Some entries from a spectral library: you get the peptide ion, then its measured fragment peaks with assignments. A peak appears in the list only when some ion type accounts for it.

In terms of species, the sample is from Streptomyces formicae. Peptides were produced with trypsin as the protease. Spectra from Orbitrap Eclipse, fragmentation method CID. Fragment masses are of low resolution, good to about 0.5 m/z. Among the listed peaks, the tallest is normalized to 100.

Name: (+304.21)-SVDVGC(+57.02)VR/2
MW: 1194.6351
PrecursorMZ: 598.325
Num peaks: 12
392.3 6 b1
589.3 21 precursor-18^2
590.3 100 y5
591.2 7 y5 13C
606.3 77 b3
607.3 4 b3 13C
762.4 4 b5
763.5 2 b5 13C
804.4 5 y7
922.4 7 b6
1021.5 7 b7
1022.5 2 b7 13C
Certainty: 0.99